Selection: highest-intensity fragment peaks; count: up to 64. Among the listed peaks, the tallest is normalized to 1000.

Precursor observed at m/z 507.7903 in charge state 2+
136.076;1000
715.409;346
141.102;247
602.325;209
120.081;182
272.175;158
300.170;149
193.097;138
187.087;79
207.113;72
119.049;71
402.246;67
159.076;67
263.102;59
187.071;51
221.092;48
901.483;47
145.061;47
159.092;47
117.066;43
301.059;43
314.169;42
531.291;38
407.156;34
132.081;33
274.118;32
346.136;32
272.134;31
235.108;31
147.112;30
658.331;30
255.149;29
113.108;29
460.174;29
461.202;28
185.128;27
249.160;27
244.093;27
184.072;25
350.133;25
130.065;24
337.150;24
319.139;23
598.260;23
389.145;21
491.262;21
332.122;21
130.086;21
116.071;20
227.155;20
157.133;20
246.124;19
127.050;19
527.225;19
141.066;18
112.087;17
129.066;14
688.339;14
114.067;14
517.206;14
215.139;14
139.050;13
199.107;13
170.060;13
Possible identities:
- IWIAEINR | 99%
Mods: none | Chemical formula: C47H75N13O12 | Error: +0.2 ppm | Intensity explained: 28% | Cleavages seen: 5 of 7 | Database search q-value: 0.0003 | Source protein: Acetyltransferase domain protein (BG04_4913, A0A0B6AVU7) | Position in protein: 201-208 | Protein's organism: Priestia megaterium
What each peak is:
- y6, 715.409
- y5, 602.325
- a2, 272.175
- b2, 300.170
- y3, 402.246
- y7, 901.483
- Imm-W, 159.092
- int(IAE), 314.169
- y4, 531.291
- y2-17, 272.134
- Imm-R-17, 112.087

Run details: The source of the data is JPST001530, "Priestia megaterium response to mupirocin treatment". Source species: Priestia megaterium NBRC 15308 = ATCC 14581. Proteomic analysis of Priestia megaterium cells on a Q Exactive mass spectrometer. Sample details: strain: NBRC 15308 (ATCC 14581). Proteolysis was carried out with trypsin. Tandem mass spectra were obtained on Q Exactive.